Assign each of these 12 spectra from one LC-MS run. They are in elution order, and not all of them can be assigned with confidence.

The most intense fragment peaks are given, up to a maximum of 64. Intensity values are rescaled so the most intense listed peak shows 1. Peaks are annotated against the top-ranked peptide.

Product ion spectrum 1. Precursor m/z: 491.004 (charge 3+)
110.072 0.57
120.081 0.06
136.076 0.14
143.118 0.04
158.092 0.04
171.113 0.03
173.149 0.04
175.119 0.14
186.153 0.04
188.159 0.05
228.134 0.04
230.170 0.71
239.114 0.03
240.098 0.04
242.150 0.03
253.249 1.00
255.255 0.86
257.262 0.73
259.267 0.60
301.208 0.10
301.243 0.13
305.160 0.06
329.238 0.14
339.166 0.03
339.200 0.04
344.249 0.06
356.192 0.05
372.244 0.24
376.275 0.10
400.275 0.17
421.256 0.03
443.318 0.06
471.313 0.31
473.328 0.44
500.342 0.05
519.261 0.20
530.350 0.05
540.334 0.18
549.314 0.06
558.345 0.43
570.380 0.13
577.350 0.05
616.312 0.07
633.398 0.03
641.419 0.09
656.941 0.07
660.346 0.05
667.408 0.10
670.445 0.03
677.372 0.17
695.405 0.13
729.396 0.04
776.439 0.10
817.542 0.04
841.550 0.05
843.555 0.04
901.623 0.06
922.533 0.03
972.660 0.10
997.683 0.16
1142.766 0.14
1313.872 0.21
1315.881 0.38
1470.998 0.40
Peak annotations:
376.275 → y1+ +K[TMT6plex]
473.328 → y2+ +P
901.623 → y4+ +AK[TMT6plex]
972.660 → y5+ +A
1142.766 → y7+ +AV
329.238 → b1+ +[TMT6plex]-V
400.275 → b2+ +A
570.380 → b4+ +VA
641.419 → b5+ +A
301.243 → a1+
1470.998 → parent+
230.170 → tag ion
Interpretation: [TMT6plex]-VAVAAK[TMT6plex]PK[TMT6plex] - highly likely
PTMs: a TMT 6/10/11-plex tag on the N-terminus, a TMT 6/10/11-plex tag on K6 and a TMT 6/10/11-plex tag on K8 | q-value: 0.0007
Probable co-eluting peptide: [TMT6plex]-AAVSHVQQVFR [z=3] - y1+ 175.119, b2+ 372.244, y3+ 421.256, b3+ 471.313, y4+ 549.314, b4+ 558.345, y5+ 677.372, b5+ 695.405, y6+ 776.439, b7+ 922.533

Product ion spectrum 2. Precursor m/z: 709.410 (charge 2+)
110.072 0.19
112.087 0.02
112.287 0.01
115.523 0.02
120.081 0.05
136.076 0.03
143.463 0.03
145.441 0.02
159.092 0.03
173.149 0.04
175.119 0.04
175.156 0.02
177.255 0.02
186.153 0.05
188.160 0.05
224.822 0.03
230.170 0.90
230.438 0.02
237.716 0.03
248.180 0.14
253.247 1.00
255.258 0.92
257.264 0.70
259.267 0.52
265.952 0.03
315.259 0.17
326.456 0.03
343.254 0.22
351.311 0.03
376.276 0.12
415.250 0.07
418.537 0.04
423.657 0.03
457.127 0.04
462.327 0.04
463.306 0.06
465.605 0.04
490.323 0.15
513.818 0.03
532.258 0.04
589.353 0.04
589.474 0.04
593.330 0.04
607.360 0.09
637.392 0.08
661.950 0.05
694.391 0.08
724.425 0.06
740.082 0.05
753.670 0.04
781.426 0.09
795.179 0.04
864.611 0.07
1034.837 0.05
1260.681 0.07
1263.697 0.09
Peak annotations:
376.276 → y1+ +K[TMT6plex]
463.306 → y2+ +S
607.360 → y4+ +GS
694.391 → y5+ +S
781.426 → y6+ +S
343.254 → b1+ +[TMT6plex]-L
490.323 → b2+ +F
637.392 → b3+ +F
724.425 → b4+ +S
589.353 → y4-H2O+
315.259 → a1+
462.327 → a2+
120.081 → imm. F
230.170 → tag ion
Interpretation: [TMT6plex]-LFFSSGSSK[TMT6plex] - almost certain
PTMs: a TMT 6/10/11-plex tag on the N-terminus and a TMT 6/10/11-plex tag on K9 | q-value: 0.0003

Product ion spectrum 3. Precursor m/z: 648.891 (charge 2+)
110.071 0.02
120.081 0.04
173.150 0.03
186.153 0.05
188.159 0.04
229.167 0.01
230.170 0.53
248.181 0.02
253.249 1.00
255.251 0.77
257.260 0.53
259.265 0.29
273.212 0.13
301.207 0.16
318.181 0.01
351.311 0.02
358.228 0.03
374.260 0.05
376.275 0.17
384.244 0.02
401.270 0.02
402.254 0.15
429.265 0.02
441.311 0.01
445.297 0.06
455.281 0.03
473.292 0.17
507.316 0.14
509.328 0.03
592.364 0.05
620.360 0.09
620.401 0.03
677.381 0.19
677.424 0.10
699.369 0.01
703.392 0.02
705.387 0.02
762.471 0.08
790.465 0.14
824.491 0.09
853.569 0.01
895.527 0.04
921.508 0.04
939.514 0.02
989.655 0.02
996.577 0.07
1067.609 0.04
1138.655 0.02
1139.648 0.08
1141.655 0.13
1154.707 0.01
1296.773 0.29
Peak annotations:
376.275 → y1+ +K[TMT6plex]
507.316 → y2+ +M
620.401 → y3+ +L
677.424 → y4+ +G
824.491 → y5+ +F
895.527 → y6+ +A
996.577 → y7+ +T
301.207 → b1+ +[TMT6plex]-A
402.254 → b2+ +T
473.292 → b3+ +A
620.360 → b4+ +F
677.381 → b5+ +G
790.465 → b6+ +L
921.508 → b7+ +M
384.244 → b2-H2O+
455.281 → b3-H2O+
273.212 → a1+
374.260 → a2+
445.297 → a3+
592.364 → a4+
762.471 → a6+
1296.773 → parent+
318.181 → int(FGL)
120.081 → imm. F
230.170 → tag ion
Interpretation: [TMT6plex]-ATAFGLMK[TMT6plex] - almost certain
PTMs: a TMT 6/10/11-plex tag on the N-terminus and a TMT 6/10/11-plex tag on K8 | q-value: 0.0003

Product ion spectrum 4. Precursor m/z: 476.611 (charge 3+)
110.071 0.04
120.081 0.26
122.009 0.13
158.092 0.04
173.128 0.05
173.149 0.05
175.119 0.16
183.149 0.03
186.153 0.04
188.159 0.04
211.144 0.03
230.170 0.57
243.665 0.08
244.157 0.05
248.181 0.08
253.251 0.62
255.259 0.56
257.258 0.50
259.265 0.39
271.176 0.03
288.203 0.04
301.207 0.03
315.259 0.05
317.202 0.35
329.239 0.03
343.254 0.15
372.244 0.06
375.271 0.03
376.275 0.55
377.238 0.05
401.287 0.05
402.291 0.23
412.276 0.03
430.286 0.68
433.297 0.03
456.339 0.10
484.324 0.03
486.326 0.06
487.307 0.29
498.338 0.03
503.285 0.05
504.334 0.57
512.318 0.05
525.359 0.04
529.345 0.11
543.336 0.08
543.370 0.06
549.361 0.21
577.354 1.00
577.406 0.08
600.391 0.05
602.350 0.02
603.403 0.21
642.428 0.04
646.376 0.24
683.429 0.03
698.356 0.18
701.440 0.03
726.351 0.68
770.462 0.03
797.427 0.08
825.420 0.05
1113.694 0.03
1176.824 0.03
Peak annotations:
376.275 → y1+ +K[+229.1629]
504.334 → y2+ +Q
603.403 → y3+ +V
317.202 → b1+ +[+229.1629]-S
430.286 → b2+ +I
577.354 → b3+ +F
726.351 → b4+ +C[+45.9877]
825.420 → b5+ +V
486.326 → y2-H2O+
487.307 → y2-NH3+
244.157 → y2-NH3++
412.276 → b2-H2O+
402.291 → a2+
549.361 → a3+
698.356 → a4+
797.427 → a5+
120.081 → imm. F
230.170 → tag ion
Interpretation: [+229.1629]-SIFC[+45.9877]VVQK[+229.1629] - highly likely

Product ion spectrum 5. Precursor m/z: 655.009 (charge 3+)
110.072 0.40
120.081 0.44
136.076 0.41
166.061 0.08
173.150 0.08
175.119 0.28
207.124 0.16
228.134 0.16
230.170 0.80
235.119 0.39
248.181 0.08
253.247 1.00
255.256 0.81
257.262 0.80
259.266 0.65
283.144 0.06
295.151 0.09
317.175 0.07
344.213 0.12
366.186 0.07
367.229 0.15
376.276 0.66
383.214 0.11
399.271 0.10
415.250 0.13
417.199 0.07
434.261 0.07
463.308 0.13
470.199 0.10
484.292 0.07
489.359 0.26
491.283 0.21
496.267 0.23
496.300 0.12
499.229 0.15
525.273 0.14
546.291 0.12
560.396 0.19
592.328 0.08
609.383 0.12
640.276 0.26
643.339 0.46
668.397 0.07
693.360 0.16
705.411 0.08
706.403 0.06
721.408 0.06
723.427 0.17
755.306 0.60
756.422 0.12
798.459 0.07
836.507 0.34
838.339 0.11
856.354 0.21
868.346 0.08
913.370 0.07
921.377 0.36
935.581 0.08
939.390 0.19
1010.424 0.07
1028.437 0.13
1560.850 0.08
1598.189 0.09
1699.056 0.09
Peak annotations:
175.119 → y1+ +R
383.214 → y3+ +AH
496.300 → y4+ +L
609.383 → y5+ +I
723.427 → y6+ +N
836.507 → y7+ +I
935.581 → y8+ +V
434.261 → b2+ +[+229.1629]-GF
491.283 → b3+ +G
640.276 → b4+ +C[+45.9877]
755.306 → b5+ +D
856.354 → b6+ +T
1028.437 → b8+ +TA
295.151 → y2-NH3+
366.186 → y3-NH3+
706.403 → y6-NH3+
838.339 → b6-H2O+
939.390 → b7-H2O+
1010.424 → b8-H2O+
110.072 → imm. H
120.081 → imm. F
230.170 → tag ion
Interpretation: [+229.1629]-GFGC[+45.9877]DTTAVINILAHR - highly likely

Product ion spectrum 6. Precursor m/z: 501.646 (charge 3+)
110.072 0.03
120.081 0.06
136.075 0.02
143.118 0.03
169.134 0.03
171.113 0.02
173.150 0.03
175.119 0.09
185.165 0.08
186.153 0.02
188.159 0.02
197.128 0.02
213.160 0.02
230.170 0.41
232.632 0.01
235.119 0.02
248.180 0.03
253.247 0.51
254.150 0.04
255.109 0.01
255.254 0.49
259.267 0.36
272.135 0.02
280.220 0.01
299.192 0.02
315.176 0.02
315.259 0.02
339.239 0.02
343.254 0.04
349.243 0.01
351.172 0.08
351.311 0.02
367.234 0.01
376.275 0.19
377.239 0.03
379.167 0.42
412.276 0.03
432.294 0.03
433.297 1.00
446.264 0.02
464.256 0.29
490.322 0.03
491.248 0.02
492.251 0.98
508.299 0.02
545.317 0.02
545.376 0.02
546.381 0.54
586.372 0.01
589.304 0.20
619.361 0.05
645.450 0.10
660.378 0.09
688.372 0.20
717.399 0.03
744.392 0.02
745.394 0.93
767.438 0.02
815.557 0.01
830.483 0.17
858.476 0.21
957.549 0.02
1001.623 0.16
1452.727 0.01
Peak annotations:
376.275 → y1+ +K[+229.1629]
433.297 → y2+ +G
546.381 → y3+ +I
645.450 → y4+ +V
815.557 → y6+ +GL
379.167 → b1+ +[+229.1629]-C[+45.9877]
492.251 → b2+ +I
589.304 → b3+ +P
688.372 → b4+ +V
745.394 → b5+ +G
858.476 → b6+ +L
957.549 → b7+ +V
351.172 → a1+
464.256 → a2+
660.378 → a4+
717.399 → a5+
830.483 → a6+
143.118 → int(GL-CO)
169.134 → int(PV-CO)
171.113 → int(GL)
185.165 → int(LV-CO)
197.128 → int(PV)
213.160 → int(LV)
254.150 → int(PVG)
367.234 → int(IPVG)
230.170 → tag ion
Interpretation: [+229.1629]-C[+45.9877]IPVGLVIGK[+229.1629] - highly likely

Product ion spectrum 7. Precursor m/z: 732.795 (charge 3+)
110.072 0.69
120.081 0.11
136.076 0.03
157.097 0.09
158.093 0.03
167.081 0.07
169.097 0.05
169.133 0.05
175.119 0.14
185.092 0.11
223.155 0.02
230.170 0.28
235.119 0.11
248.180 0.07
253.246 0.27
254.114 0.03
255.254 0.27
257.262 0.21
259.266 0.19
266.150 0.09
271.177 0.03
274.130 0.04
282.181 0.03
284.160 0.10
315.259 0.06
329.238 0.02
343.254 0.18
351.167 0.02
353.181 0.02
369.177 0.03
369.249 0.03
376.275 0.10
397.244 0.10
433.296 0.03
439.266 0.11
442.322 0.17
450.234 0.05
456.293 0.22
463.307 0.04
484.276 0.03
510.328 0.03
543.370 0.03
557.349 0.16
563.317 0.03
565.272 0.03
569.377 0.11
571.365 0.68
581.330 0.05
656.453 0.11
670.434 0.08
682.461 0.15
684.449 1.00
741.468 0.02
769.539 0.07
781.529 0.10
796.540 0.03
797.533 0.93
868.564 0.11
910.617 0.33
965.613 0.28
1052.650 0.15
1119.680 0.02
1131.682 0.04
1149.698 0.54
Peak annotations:
175.119 → y1+ +R
456.293 → y4+ +PAL
569.377 → y5+ +I
682.461 → y6+ +L
781.529 → y7+ +V
868.564 → y8+ +S
965.613 → y9+ +P
1052.650 → y10+ +S
1149.698 → y11+ +P
343.254 → b1+ +[TMT6plex]-L
442.322 → b2+ +V
571.365 → b3+ +E
684.449 → b4+ +L
797.533 → b5+ +L
910.617 → b6+ +L
158.093 → y1-NH3+
271.177 → y2-NH3+
439.266 → y4-NH3+
1131.682 → y11-H2O+
315.259 → a1+
543.370 → a3+
656.453 → a4+
769.539 → a5+
157.097 → int(PS-CO)
167.081 → int(PS-H2O)
169.097 → int(PA)
185.092 → int(PS)
235.119 → int(HP)
266.150 → int(PSV-H2O)
282.181 → int(IPA)
284.160 → int(PSV)
369.177 → int(PSPS)
397.244 → int(PSVL)
510.328 → int(PSVLI)
581.330 → int(PSPSVL)
110.072 → imm. H
230.170 → tag ion
Interpretation: [TMT6plex]-LVELLLHPSPSVLIPALR - almost certain
PTMs: a TMT 6/10/11-plex tag on the N-terminus | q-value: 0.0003

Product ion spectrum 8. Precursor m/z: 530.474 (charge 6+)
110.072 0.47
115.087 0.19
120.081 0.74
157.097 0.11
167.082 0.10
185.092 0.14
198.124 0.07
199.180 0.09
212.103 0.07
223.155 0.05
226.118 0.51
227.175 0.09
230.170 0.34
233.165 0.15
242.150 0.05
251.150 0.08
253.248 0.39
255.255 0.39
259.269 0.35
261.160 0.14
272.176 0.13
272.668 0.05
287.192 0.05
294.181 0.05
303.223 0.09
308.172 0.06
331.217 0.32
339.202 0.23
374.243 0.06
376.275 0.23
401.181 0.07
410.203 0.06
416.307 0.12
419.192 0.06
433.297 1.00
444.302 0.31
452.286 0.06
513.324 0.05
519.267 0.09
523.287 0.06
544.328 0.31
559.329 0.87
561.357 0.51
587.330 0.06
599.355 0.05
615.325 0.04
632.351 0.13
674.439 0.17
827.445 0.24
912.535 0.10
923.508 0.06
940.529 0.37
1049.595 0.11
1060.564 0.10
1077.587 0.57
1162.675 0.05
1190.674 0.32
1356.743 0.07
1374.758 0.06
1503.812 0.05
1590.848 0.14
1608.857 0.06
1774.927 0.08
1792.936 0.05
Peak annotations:
376.275 → y1+ +K[TMT6plex]
433.297 → y2+ +G
561.357 → y3+ +Q
674.439 → y4+ +I
331.217 → b1+ +[TMT6plex]-T
444.302 → b2+ +I
559.329 → b3+ +D
827.445 → b6+ +PNG
940.529 → b7+ +L
1077.587 → b8+ +H
1190.674 → b9+ +L
1374.758 → b11+ +PS
1608.857 → b13+ +FS
1792.936 → b15+ +PS
544.328 → y3-NH3+
272.668 → y3-NH3++
923.508 → b7-NH3+
1060.564 → b8-NH3+
587.330 → b9-NH3++
1356.743 → b11-H2O+
1503.812 → b12-H2O+
1590.848 → b13-H2O+
1774.927 → b15-H2O+
303.223 → a1+
416.307 → a2+
912.535 → a7+
1049.595 → a8+
1162.675 → a9+
157.097 → int(PS-CO)
167.082 → int(PS-H2O)
185.092 → int(PS)
198.124 → int(PQ-CO)
199.180 → int(LI-CO)
212.103 → int(PN)
223.155 → int(LH-CO)
226.118 → int(PQ)
227.175 → int(LI)
233.165 → int(IF-CO)
242.150 → int(QL)
251.150 → int(LH)
261.160 → int(IF)
308.172 → int(GLH)
339.202 → int(PQL)
374.243 → int(LIF)
410.203 → int(PSPQ)
419.192 → int(PSFS)
452.286 → int(PQLI)
519.267 → int(PNGLH)
523.287 → int(PSPQL)
599.355 → int(PQLIF)
632.351 → int(PNGLHL)
110.072 → imm. H
120.081 → imm. F
230.170 → tag ion
Interpretation: [TMT6plex]-TIDPNGLHLPSFSPSPQLIFIIQGK[TMT6plex] - almost certain
PTMs: a TMT 6/10/11-plex tag on the N-terminus and a TMT 6/10/11-plex tag on K25 | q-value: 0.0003

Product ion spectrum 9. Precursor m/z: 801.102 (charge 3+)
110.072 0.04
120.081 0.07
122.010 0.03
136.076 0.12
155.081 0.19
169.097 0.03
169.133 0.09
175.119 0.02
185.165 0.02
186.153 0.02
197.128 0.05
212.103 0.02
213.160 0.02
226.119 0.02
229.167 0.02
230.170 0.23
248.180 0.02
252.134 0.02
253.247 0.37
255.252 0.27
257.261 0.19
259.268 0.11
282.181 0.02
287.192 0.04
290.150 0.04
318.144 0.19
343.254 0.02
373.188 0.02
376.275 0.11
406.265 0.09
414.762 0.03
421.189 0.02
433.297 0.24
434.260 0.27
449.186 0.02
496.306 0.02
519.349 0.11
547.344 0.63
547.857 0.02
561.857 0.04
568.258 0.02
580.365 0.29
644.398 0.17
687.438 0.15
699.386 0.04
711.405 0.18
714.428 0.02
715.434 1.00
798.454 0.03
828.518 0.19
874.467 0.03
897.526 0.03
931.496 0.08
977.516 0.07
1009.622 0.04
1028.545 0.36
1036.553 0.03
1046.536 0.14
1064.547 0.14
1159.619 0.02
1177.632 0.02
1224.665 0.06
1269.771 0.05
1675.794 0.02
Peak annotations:
376.275 → y1+ +K[+229.1629]
433.297 → y2+ +G
580.365 → y3+ +F
711.405 → y4+ +M
874.467 → y5+ +Y
931.496 → y6+ +G
1028.545 → y7+ +P
1224.665 → y9+ +PV
287.192 → b1+ +[+229.1629]-G
434.260 → b2+ +F
547.344 → b3+ +L
644.398 → b4+ +P
715.434 → b5+ +A
828.518 → b6+ +I
977.516 → b7+ +C[+45.9877]
1064.547 → b8+ +S
1177.632 → b9+ +L
1046.536 → b8-H2O+
1159.619 → b9-H2O+
406.265 → a2+
519.349 → a3+
687.438 → a5+
1036.553 → a8+
155.081 → int(PG)
169.097 → int(PA)
169.133 → int(PV-CO)
197.128 → int(PV)
282.181 → int(LPA)
318.144 → int(PGY)
449.186 → int(PGYM)
120.081 → imm. F
136.076 → imm. Y
230.170 → tag ion
Interpretation: [+229.1629]-GFLPAIC[+45.9877]SLPVPGYMFGK[+229.1629] - highly likely

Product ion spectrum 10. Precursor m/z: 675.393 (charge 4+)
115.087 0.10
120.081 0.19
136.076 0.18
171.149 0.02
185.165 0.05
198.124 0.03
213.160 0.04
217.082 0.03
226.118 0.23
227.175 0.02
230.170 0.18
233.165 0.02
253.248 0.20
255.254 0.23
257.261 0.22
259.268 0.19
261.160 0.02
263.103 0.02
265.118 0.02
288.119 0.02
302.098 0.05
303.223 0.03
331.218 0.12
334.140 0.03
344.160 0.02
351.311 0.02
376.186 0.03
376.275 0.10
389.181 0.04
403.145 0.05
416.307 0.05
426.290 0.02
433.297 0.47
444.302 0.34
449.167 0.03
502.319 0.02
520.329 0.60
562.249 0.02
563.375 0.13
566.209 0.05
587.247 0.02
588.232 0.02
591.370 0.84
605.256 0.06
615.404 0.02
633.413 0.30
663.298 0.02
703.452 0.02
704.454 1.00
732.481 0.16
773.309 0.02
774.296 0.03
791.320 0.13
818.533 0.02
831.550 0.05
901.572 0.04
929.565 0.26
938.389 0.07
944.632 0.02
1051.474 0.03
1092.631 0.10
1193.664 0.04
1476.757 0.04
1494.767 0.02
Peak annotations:
376.275 → y1+ +K[TMT6plex]
433.297 → y2+ +G
520.329 → y3+ +S
633.413 → y4+ +L
732.481 → y5+ +V
831.550 → y6+ +V
944.632 → y7+ +L
331.218 → b1+ +[TMT6plex]-T
444.302 → b2+ +L
591.370 → b3+ +F
704.454 → b4+ +L
929.565 → b6+ +PQ
1092.631 → b7+ +Y
1494.767 → b11+
502.319 → y3-H2O+
615.404 → y4-H2O+
426.290 → b2-H2O+
1476.757 → b11-H2O+
303.223 → a1+
416.307 → a2+
563.375 → a3+
901.572 → a6+
185.165 → int(LV-CO)
198.124 → int(PQ-CO)
213.160 → int(LV)
217.082 → int(TD)
226.118 → int(PQ)
227.175 → int(IL)
233.165 → int(LF-CO)
261.160 → int(LF)
263.103 → int(DF)
265.118 → int(YT)
288.119 → int(TDA)
302.098 → int(DAD)
334.140 → int(ADF)
376.186 → int(DFI)
389.181 → int(PQY)
403.145 → int(TDAD)
449.167 → int(DADF)
605.256 → int(PQYTD)
120.081 → imm. F
136.076 → imm. Y
230.170 → tag ion
Interpretation: [TMT6plex]-TLFLPQYTDADFILVVLSGK[TMT6plex] - about even; or [TMT6plex]-TIFLPQYTDADFILVVLSGK[TMT6plex] - about even
The sequence fits with Ile and with Leu.

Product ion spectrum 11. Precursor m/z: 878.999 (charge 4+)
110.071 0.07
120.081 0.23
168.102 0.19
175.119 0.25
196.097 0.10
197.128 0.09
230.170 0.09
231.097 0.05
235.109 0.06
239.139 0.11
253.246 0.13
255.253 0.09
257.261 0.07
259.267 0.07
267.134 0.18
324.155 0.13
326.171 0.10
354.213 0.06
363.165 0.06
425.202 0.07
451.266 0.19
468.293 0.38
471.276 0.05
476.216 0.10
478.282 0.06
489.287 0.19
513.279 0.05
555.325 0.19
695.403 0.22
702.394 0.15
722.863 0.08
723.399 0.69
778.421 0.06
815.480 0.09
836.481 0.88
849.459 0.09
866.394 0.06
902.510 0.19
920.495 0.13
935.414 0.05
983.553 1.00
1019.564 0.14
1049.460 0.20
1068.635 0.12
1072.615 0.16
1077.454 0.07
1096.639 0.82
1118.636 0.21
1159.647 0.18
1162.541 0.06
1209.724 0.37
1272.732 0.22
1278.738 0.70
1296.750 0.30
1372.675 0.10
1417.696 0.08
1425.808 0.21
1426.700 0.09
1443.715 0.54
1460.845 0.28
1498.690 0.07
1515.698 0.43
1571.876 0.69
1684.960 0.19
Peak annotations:
175.119 → y1+ +R
468.293 → y4+ +PPV
555.325 → y5+ +S
702.394 → y6+ +F
815.480 → y7+ +L
902.510 → y8+ +S
1072.615 → y10+ +GL
1159.647 → y11+ +S
1272.732 → y12+ +I
489.287 → b3+ +[TMT6plex]-SAT
723.399 → b5+ +PH
836.481 → b6+ +L
983.553 → b7+ +F
1096.639 → b8+ +L
1209.724 → b9+ +L
1296.750 → b10+ +S
1571.876 → b12+ +FQ
1684.960 → b13+ +I
354.213 → y3-NH3+
451.266 → y4-NH3+
849.459 → y16-H2O++
471.276 → b3-H2O+
1278.738 → b10-H2O+
1425.808 → b11-H2O+
695.403 → a5+
1068.635 → a8+
197.128 → int(PV)
231.097 → int(TE)
235.109 → int(SF)
363.165 → int(SFQ)
110.071 → imm. H
120.081 → imm. F
230.170 → tag ion
Interpretation: [TMT6plex]-SATPHLFLLSFQILTENVISGLSLFSPPVR - almost certain
PTMs: a TMT 6/10/11-plex tag on the N-terminus | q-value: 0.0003

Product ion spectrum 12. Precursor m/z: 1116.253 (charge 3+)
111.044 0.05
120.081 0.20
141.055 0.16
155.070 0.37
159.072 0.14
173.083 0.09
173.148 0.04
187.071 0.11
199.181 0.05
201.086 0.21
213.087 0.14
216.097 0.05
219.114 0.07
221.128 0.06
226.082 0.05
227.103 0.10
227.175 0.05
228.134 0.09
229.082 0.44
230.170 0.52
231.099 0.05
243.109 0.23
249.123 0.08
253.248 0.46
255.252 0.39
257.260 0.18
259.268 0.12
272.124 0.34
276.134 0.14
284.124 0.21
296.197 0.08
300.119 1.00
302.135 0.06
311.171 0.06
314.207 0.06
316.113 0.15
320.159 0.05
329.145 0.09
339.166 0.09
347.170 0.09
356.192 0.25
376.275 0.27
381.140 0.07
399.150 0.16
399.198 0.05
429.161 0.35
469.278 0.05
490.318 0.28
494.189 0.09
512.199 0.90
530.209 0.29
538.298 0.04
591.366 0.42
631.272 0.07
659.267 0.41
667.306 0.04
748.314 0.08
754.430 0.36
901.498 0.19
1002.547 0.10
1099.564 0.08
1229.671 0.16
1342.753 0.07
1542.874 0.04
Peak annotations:
376.275 → y1+ +K[TMT6plex]
490.318 → y2+ +N
591.366 → y3+ +T
754.430 → y4+ +Y
901.498 → y5+ +F
1002.547 → y6+ +T
1229.671 → y8+ +IN
1342.753 → y9+ +I
1542.874 → y11+ +SL
229.082 → b2+ +[Acetyl]-AD
300.119 → b3+ +A
429.161 → b4+ +E
530.209 → b5+ +T
748.314 → b7+ +FA
1099.564 → y7-NH3+
512.199 → b5-H2O+
659.267 → b6-H2O+
201.086 → a2+
272.124 → a3+
187.071 → int(DA)
199.181 → int(LL-CO)
213.087 → int(ET-H2O)
216.097 → int(NT)
219.114 → int(FA)
221.128 → int(TF-CO)
227.175 → int(LL)
228.134 → int(IN)
231.099 → int(ET)
243.109 → int(NQ)
249.123 → int(TF)
276.134 → int(FQ)
284.124 → int(AET-H2O)
296.197 → int(LLS-H2O)
302.135 → int(AET)
314.207 → int(LLS)
316.113 → int(DAE)
320.159 → int(TFA)
329.145 → int(QAE)
347.170 → int(AFQ)
356.192 → int(INQ)
469.278 → int(INQL)
120.081 → imm. F
230.170 → tag ion
Interpretation: [Acetyl]-ADAETFAFQAEINQLLSLIINTFYTNK[TMT6plex] - almost certain
PTMs: acetylation on the N-terminus and a TMT 6/10/11-plex tag on K27 | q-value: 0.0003

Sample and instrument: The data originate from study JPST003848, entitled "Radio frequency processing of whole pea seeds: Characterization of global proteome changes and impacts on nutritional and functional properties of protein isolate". Organism: Lathyrus oleraceus subsp. oleraceus. Sample conditions: material: seed protein isolate. For digestion, trypsin was used. The peptides were measured on Q Exactive.